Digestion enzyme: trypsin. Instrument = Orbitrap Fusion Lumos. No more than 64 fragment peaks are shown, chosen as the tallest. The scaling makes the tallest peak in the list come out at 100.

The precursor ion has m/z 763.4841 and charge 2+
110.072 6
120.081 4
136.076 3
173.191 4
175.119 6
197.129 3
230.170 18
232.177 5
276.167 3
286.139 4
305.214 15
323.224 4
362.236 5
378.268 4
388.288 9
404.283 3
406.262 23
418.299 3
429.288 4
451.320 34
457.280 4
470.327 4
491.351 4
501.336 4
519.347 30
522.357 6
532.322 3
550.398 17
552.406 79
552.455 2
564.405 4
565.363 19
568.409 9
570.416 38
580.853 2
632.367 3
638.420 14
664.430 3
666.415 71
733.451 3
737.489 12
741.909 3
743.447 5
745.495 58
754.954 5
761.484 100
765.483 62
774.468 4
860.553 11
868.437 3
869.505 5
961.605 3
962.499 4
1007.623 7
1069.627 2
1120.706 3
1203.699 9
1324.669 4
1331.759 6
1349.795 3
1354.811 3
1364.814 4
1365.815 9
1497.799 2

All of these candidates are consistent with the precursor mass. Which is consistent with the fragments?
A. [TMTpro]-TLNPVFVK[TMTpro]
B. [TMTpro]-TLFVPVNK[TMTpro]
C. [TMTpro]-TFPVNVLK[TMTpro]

The answer is [TMTpro]-TLFVPVNK[TMTpro], option B. Matches among the b and y ions: 6 for A, 12 for B and 4 for C.

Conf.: very high
Labelled peaks:
* 451.320 = y1
* 565.363 = y2
* 664.430 = y3
* 761.484 = y4
* 860.553 = y5
* 1007.623 = y6
* 1120.706 = y7
* 406.262 = b1
* 519.347 = b2
* 666.415 = b3
* 765.483 = b4
* 961.605 = b6
* 501.336 = b2-H2O
* 378.268 = a1
* 491.351 = a2
* 638.420 = a3
* 737.489 = a4
* 197.129 = internal VP
* 457.280 = internal LFVP
* 120.081 = imm(F)
* 305.214 = tag ion